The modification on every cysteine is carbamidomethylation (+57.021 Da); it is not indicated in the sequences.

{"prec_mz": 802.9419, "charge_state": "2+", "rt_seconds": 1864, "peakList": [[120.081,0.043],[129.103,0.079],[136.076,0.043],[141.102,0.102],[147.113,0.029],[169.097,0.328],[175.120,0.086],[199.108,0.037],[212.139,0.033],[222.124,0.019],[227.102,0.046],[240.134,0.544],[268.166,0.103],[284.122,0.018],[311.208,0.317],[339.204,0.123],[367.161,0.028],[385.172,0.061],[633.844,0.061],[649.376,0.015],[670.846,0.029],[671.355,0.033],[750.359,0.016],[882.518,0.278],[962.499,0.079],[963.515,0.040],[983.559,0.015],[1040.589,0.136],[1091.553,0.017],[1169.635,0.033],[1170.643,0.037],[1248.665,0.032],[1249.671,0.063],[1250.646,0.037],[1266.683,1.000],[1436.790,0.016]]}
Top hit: APAVPEGTPVVNALNR
Certainty: very high
Theoretical neutral mass: 1603.8682 Da
Explained intensity: 86%
Bonds covered: 8 of 15
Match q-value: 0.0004
From protein: Inositol-3-phosphate synthase (LMXM_14_1360, E9APY4)
Location: 473-488
Residues whose order the peaks leave open: A1-P2, P9-N15
Fragment assignments: y1 (175.120), y8 (882.518), y9 (983.559), y10 (1040.589), y11 (1169.635), y12 (1266.683), y12 2+ (633.844), y14 (1436.790), b2 (169.097), b3 (240.134), b4 (339.204), y12-H2O (1248.665), b3-H2O (222.124), a2 (141.102), a3 (212.139), a4 (311.208), internal TP (199.108), internal PE (227.102), internal PAV (268.166), internal PEGT (385.172), y11 13C (1170.643)

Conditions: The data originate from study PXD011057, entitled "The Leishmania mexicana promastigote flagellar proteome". Taxonomy: Leishmania mexicana MHOM/GT/2001/U1103. Experimental condition: run type: fraction series; time: promastigote stage; material: deflagellated cell bodies; extract: detergent-soluble (1% octylglucoside supernatant); fraction: gel slice 3. Proteins were proteolysed with trypsin. Instrument: Q Exactive.